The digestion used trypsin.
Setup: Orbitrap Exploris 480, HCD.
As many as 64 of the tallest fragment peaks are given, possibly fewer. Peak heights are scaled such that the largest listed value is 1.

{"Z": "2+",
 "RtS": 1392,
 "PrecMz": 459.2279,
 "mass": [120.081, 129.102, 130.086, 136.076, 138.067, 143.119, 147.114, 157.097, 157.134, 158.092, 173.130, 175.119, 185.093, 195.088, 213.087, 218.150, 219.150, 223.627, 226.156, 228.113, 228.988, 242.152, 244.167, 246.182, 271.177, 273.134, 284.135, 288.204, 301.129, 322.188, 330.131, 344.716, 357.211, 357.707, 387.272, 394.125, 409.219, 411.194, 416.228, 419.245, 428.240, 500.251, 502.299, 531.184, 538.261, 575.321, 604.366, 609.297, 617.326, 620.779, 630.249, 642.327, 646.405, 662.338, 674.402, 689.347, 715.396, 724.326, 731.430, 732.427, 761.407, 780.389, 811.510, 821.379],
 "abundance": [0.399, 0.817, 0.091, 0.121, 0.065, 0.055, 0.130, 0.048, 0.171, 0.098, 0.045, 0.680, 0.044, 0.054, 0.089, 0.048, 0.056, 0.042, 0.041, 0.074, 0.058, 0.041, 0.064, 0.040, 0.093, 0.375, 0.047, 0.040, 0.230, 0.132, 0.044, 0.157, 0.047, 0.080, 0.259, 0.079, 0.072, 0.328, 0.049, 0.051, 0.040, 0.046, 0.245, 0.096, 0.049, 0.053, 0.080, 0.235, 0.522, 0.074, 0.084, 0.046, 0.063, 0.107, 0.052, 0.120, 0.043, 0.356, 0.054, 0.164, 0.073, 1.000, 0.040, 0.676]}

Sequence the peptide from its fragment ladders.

Taking the precursor at m/z 459.2279 with its charge of 2+, we get a neutral mass of 916.441 Da.

y ladder, starting at 19.018 for water plus a proton, read from the C-terminus:
y1 175.119: +156.101 = R
y2 288.204: +113.085 = L/I
y3 387.272: +99.068 = V
y4 502.299: +115.027 = D
y5 617.326: +115.027 = D
y6 780.389: +163.063 = Y
What is left from the last y ion to MH+: 137.06 = H

Reading from the N-terminal end, the b series starts at a proton (1.007):
b2 301.129: +300.122 = possibly H + Y, or N + W
b4 531.184: +230.055 = perhaps D + D
b5 630.249: +99.065 = V
Remainder from the last b ion to MH+ minus water: 269.19 = possibly L/I + R

HYDDVLR matches; calculated mass 916.440 Da. The steps do not tell L from I, so the letters chosen there are not shown by the ladders.

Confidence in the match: 99%
Peak labels: 136.076 -> imm. Y, 158.092 -> y1-NH3, 175.119 -> y1, 271.177 -> y2-NH3, 273.134 -> a2, 288.204 -> y2, 301.129 -> b2, 330.131 -> DDV internal, 387.272 -> y3, 394.125 -> YDD internal, 502.299 -> y4, 531.184 -> b4, 617.326 -> y5, 630.249 -> b5, 780.389 -> y6